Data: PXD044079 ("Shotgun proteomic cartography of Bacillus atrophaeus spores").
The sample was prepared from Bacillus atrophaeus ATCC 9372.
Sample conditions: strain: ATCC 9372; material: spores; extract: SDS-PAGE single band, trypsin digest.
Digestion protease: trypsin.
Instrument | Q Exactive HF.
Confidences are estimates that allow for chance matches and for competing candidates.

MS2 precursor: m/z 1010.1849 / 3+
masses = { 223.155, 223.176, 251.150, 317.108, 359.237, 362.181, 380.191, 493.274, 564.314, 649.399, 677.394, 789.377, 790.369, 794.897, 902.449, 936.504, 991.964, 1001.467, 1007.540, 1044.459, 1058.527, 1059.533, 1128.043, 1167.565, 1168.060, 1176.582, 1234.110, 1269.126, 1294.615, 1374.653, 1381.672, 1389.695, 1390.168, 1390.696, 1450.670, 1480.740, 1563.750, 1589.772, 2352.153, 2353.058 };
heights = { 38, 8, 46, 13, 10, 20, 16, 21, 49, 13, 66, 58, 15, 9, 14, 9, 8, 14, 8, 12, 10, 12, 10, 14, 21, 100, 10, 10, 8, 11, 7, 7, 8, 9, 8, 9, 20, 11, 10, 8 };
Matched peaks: 223.16 (a2+); 251.15 (b2+); 362.18 (b3-H2O+); 380.19 (b3+); 493.27 (b4+); 564.31 (b5+); 649.40 (a6+); 677.39 (b6+); 789.38 (y7+); 794.90 (b15-NH3++); 902.45 (y8+); 1001.47 (y18++); 1058.53 (y10+); 1059.53 (y10+ isotope); 1128.04 (y21++); 1167.57 (y22-H2O++); 1168.06 (y22-NH3++); 1176.58 (y22++); 1389.70 (y26++); 1480.74 (y14+); 2352.15 (y22+)
Candidates:
#1 HIEIALPPGVTYQEGDHLGVLPSNSQEK (0.90)
PTMs: none | Theoretical neutral mass: 3027.5302 Da | Mass error: +0.9 ppm | Explained intensity: 74% | Bond coverage: 11 of 27 | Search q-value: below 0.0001 | Protein: Bifunctional cytochrome P450/NADPH--P450 reductase (BATR1942_01195, A0ABN3Z921) | Protein positions: 695-722 | Taxon: Bacillus atrophaeus | Precursor neutral mass: 3027.533 Da | Order not fixed by the main ion series: H1-I2, P8-V10, T11-E14, G15-L18, G19-V20, P22-K28